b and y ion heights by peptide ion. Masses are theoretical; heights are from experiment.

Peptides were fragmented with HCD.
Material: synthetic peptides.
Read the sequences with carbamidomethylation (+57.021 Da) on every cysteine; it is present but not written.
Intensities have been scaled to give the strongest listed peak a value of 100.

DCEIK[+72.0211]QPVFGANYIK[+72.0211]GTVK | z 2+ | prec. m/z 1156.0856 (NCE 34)
{1465.805, 100} <y13>
{1269.684, 29} <y11>
{1122.615, 22} <y10>
{1065.594, 14} <y9>
{880.514, 13} <y7>
{604.366, 34} <y5>
{404.250, 21} <y4>
{147.113, 25} <y1>

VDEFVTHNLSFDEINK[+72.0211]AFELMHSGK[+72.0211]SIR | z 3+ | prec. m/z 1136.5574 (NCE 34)
{1760.813, 19} <b15>
{1647.852, 19} <y13>
{1646.770, 13} <b14>
{1533.686, 27} <b13>
{1447.736, 67} <y12>
{1409.695, 8} <y23(2+)>
{1404.643, 14} <b12>
{1376.699, 95} <y11>
{1290.642, 17} <y21(2+)>
{1289.616, 9} <b11>
{1233.620, 10} <y20(2+)>
{1229.631, 72} <y10>
{1177.078, 7} <y19(2+)>
{1142.548, 14} <b10>
{1100.588, 56} <y9>
{1060.028, 8} <y17(2+)>
{1055.516, 44} <b9>
{987.504, 94} <y8>
{980.968, 13} <b16(2+)>
{942.432, 27} <b8>
{881.451, 7} <y14(2+)>
{856.464, 100} <y7>
{828.389, 17} <b7>
{824.430, 10} <y13(2+)>
{724.372, 10} <y12(2+)>
{719.405, 97} <y6>
{691.330, 8} <b6>
{688.853, 10} <y11(2+)>
{632.373, 34} <y5>
{590.282, 6} <b5>
{550.798, 9} <y9(2+)>
{491.214, 27} <b4>
{428.735, 23} <y7(2+)>
{375.235, 19} <y3>
{344.145, 45} <b3>
{215.103, 32} <b2>
{175.119, 43} <y1>

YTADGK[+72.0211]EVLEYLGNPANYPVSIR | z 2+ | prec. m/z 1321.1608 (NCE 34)
{1804.959, 11} <y16>
{1705.891, 25} <y15>
{1592.807, 27} <y14>
{1463.764, 40} <y13>
{1300.701, 41} <y12>
{1187.617, 82} <y11>
{1130.595, 20} <y10>
{1016.552, 100} <y9>
{848.462, 16} <y7>
{837.362, 9} <b7>
{734.420, 29} <y6>
{708.320, 7} <b6>
{571.356, 90} <y5>
{451.182, 7} <b4>
{375.235, 23} <y3>
{288.203, 33} <y2>
{265.118, 6} <b2>
{175.119, 48} <y1>

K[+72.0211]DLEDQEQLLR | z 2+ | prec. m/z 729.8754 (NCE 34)
{1258.627, 67} <y10>
{1143.600, 91} <y9>
{1030.516, 89} <y8>
{901.474, 83} <y7>
{786.447, 57} <y6>
{658.388, 27} <y5>
{558.277, 7} <b4>
{529.346, 30} <y4>
{429.234, 53} <b3>
{401.287, 19} <y3>
{316.150, 100} <b2>
{288.203, 18} <y2>
{175.119, 91} <y1>